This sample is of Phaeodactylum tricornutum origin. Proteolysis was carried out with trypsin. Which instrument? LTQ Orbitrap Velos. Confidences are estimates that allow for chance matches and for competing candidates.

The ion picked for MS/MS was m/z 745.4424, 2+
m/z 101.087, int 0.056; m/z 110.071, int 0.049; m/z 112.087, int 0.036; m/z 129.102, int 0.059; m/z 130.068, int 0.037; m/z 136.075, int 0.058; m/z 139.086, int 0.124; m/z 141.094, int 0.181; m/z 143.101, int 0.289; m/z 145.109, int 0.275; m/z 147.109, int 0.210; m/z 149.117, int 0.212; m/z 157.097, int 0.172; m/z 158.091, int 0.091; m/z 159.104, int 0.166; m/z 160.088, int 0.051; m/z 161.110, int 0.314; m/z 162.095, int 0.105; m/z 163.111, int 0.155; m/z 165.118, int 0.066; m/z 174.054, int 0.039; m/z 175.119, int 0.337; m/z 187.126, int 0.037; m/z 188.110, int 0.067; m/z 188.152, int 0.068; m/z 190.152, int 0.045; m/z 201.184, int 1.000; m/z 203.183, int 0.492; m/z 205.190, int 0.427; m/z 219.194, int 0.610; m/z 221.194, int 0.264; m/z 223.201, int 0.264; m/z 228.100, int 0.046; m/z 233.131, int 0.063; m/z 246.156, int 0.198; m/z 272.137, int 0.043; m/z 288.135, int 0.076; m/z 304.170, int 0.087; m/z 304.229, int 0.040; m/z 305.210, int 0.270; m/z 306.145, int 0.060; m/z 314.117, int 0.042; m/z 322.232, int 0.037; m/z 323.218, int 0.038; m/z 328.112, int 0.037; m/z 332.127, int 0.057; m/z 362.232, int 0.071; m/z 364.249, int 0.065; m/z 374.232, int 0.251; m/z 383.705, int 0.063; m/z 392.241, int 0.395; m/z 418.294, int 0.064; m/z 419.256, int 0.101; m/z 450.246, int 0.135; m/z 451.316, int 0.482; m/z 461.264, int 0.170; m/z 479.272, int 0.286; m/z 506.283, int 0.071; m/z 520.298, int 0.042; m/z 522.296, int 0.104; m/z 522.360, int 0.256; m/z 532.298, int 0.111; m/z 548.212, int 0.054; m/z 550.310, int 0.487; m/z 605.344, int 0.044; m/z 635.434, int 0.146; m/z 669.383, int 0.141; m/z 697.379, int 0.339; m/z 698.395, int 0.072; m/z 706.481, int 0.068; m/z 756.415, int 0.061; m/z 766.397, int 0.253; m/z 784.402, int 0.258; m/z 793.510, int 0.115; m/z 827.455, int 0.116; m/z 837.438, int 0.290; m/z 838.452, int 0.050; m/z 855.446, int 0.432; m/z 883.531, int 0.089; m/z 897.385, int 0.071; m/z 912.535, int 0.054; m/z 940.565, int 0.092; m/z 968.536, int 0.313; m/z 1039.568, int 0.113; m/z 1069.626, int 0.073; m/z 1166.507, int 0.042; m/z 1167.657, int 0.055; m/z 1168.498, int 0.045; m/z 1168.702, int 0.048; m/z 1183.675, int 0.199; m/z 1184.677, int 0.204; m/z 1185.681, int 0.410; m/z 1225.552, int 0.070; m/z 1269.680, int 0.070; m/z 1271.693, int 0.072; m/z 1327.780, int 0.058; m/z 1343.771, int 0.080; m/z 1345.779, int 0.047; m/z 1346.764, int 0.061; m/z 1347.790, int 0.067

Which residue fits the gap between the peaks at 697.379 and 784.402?
A residue mass of 87.032, that of serine (S), matches the observed gap of 87.023.

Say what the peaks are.
451.316,y1 +K(itraq8)
522.360,y2 +A
635.434,y3 +L
706.481,y4 +A
793.510,y5 +S
940.565,y6 +F
392.241,b1 +(itraq8)-S
479.272,b2 +S
550.310,b3 +A
697.379,b4 +F
784.402,b5 +S
855.446,b6 +A
968.536,b7 +L
1039.568,b8 +A
461.264,b2-H2O
532.298,b3-H2O
766.397,b5-H2O
837.438,b6-H2O
364.249,a1
669.383,a4
756.415,a5
827.455,a6
288.135,int(SAF-H2O)
306.145,int(SAF)
305.210,tag ion

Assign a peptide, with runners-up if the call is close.
(itraq8)-SSAFSALAK(itraq8) - 99%